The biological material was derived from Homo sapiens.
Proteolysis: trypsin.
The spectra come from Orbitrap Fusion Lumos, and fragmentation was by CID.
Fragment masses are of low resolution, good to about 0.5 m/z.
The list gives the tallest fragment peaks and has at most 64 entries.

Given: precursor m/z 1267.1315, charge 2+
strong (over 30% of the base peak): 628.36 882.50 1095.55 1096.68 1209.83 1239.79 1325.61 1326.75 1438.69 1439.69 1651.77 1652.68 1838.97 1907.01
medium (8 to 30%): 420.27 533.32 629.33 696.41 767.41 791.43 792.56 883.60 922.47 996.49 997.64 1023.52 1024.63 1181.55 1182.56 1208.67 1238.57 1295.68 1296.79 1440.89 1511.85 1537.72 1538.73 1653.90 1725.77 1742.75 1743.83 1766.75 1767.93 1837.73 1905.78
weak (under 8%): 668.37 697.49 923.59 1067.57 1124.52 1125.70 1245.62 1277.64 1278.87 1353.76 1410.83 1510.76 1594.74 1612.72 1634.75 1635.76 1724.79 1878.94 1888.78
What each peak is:
  628.36 y6
  791.43 y7
  922.47 y8
  1023.52 y9
  1124.52 y10
  1181.55 y11
  1238.57 y12
  1325.61 y13
  1438.69 y14
  1537.72 y15
  1651.77 y16
  1766.75 y17
  1837.73 y18
  420.27 b1
  533.32 b2
  696.41 b3
  767.41 b4
  882.50 b5
  996.49 b6
  1095.55 b7
  1208.67 b8
  1295.68 b9
  1510.76 b12
  1742.75 b14
  1905.78 b15
  1634.75 y16-NH3
  1277.64 b9-H2O
  1594.74 b13-NH3
  1724.79 b14-H2O
  1725.77 b14-NH3
  1888.78 b15-NH3
  668.37 a3
  1067.57 a7
  629.33 y6 isotope
  697.49 b3 isotope
  792.56 y7 isotope
  883.60 b5 isotope
  923.59 y8 isotope
  997.64 b6 isotope
  1096.68 b7 isotope
  1635.76 y16-NH3 isotope
Peptide matches: {"(+304.21)-DLYAN(+0.98)NVLSGGTTMYPGIADR": "confident"}
Elemental formula: C104[13C]7H174N26[15N]2O37S
Monoisotopic mass: 2532.2491 Da
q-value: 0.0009